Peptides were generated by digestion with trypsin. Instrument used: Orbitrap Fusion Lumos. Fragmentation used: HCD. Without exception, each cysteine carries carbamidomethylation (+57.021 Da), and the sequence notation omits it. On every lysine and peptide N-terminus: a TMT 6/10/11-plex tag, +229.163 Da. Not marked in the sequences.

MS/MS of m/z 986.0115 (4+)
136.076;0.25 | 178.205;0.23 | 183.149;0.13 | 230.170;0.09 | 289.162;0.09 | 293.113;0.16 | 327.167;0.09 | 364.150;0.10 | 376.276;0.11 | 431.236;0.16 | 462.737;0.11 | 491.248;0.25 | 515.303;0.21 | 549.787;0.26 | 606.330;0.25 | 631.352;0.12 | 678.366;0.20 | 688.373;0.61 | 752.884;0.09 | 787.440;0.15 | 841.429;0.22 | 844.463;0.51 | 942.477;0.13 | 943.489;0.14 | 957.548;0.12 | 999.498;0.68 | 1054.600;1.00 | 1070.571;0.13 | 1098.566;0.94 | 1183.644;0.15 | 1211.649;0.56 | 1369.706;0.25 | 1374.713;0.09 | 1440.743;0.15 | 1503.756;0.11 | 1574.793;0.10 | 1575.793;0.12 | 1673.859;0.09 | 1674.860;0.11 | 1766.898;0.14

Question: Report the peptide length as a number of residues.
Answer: 36 residues in total.

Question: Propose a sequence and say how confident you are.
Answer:
  GLDYYTGVIYEAVLLQM[Oxidation]PTQAGEEPLGVGSIAAGGR (prob. 99%)

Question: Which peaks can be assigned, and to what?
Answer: 136.076 [immonium Y], 230.170 [whole tag], 289.162 [y3], 293.113 [internal YE], 327.167 [internal PTQ], 364.150 [internal YEA], 431.236 [y5], 515.303 [b3], 631.352 [y7], 678.366 [b4], 688.373 [y8], 787.440 [y9], 841.429 [b5], 844.463 [y10], 942.477 [b6], 957.548 [y11], 999.498 [b7], 1054.600 [y12], 1070.571 [a8], 1098.566 [b8], 1183.644 [y13], 1211.649 [b9], 1369.706 [y15], 1374.713 [b10], 1440.743 [y16], 1503.756 [b11], 1574.793 [b12], 1575.793 [b12 13C], 1673.859 [b13], 1674.860 [b13 13C], 1766.898 [y19]

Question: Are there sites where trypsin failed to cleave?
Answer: No site was missed.

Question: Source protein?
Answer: Histidine--tRNA ligase, cytoplasmic (Hars1, Q61035), residues 327 to 362.